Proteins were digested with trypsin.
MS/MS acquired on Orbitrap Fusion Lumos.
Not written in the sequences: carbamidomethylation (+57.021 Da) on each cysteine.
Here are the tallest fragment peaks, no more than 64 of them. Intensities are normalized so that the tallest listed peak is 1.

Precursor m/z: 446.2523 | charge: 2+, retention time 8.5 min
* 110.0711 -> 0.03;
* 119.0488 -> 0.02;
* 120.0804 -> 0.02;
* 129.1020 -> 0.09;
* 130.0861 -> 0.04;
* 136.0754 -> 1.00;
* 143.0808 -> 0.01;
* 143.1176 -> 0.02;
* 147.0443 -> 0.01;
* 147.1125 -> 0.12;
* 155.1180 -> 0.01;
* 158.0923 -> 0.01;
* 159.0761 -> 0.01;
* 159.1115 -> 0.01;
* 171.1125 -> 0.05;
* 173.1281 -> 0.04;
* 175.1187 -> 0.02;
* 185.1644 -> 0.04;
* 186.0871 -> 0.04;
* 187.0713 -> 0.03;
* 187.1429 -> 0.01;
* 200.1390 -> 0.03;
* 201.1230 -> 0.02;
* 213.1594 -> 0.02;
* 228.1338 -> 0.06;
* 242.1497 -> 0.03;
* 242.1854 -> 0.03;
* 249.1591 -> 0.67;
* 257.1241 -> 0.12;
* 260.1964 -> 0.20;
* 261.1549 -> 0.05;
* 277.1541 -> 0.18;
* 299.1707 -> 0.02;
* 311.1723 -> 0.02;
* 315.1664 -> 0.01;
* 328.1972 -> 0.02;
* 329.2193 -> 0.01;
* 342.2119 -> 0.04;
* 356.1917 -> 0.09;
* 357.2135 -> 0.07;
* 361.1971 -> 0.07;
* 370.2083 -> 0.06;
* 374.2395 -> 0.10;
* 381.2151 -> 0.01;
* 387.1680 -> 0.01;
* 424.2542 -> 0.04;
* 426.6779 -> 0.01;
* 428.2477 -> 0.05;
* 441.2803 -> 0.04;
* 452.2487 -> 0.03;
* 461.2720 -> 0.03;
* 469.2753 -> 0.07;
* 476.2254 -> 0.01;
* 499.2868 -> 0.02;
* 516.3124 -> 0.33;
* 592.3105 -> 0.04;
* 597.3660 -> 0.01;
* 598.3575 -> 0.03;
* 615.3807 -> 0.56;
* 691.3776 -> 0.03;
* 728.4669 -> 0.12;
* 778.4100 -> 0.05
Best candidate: LSVMSINK - strong
PTMs: none
Formula: C38H70N10O12S
Monoisotopic mass: 890.4895 Da
Error: +0.6 ppm
Bond coverage: 7 of 7
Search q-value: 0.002
Order taken from the database: none
Marked peaks:
- y1-H2O, 129.1020
- y1-NH3, 130.0861
- y1, 147.1125
- a2, 173.1281
- b2, 201.1230
- y2, 261.1549
- y3-NH3, 357.2135
- y3, 374.2395
- y4, 461.2720
- y5, 592.3105
- y6, 691.3776
- y7, 778.4100